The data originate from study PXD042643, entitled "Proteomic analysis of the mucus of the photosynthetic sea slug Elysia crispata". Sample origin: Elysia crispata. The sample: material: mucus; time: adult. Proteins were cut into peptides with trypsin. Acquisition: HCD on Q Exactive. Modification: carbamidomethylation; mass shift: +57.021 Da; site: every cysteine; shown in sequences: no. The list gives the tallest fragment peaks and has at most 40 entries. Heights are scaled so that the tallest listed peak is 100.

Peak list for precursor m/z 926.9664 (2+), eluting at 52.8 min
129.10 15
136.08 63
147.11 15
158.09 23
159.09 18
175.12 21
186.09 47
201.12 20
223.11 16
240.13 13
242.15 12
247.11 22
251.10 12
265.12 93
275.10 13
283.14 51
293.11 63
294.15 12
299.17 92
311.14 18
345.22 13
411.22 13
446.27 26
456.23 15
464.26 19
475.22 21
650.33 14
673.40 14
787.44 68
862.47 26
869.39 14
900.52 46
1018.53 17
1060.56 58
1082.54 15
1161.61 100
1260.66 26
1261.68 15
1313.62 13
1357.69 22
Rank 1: NAILQSGSPTAYWAVM(ox)K
Estimated confidence: 99%
Could also be: none found
PTMs: oxidation on M16
Theoretical neutral mass: 1851.9189 Da
Protein: Carboxylesterase type B domain-containing protein (RRG08_015707, A0AAE1EGD1)
Location: 266-282
Protein's organism: Elysia crispata
Neutral mass: 1851.918 Da
Peak annotations: [(299.17, "b3"), (136.08, "imm Y"), (186.09, "b2"), (158.09, "a2"), (464.26, "y4"), (159.09, "imm W"), (1018.53, "y9-CH4SO"), (147.11, "y1"), (1082.54, "y9"), (129.10, "y1-H2O"), (650.33, "y5"), (1313.62, "y12"), (294.15, "y2")]